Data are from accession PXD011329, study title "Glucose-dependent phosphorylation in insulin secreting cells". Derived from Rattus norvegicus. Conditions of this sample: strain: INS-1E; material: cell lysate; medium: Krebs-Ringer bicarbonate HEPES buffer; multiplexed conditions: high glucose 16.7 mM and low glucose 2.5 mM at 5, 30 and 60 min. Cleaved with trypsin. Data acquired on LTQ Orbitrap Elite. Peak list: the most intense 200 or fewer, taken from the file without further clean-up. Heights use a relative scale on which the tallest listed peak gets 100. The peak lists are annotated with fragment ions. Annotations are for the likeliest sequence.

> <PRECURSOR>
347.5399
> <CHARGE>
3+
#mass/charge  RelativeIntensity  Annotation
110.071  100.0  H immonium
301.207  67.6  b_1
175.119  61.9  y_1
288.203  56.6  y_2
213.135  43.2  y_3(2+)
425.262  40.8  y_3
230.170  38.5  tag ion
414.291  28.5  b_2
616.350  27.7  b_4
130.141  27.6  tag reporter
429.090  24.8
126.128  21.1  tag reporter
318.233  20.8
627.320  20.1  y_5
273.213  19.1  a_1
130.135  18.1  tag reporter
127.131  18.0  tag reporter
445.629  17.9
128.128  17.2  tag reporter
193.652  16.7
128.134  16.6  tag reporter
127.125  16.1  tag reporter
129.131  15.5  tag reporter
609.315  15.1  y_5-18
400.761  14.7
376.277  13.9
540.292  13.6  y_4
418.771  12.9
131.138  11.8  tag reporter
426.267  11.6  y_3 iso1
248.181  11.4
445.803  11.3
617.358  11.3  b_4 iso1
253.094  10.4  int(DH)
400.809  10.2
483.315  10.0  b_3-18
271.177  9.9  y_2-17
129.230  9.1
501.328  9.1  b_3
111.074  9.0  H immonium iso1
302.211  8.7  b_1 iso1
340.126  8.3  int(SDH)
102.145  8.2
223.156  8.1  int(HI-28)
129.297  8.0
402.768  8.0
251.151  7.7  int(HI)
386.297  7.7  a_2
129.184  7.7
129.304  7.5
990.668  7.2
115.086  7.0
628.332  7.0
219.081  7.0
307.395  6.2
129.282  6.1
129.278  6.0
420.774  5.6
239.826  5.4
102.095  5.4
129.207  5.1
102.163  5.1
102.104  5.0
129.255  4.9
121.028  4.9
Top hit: (+229.16)-AISDHIR
Estimated confidence: near certain, 99%
PTMs: a TMT 6/10/11-plex tag on the N-terminus; Elemental formula: C42[13C]4H78N13[15N]O13; Monoisotopic mass: 1039.5977 Da; Bond coverage: 6 of 6; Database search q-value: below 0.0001; From protein: Malate dehydrogenase, cytoplasmic (Mdh1, O88989); Protein positions: 249-255; Taxon: Rattus norvegicus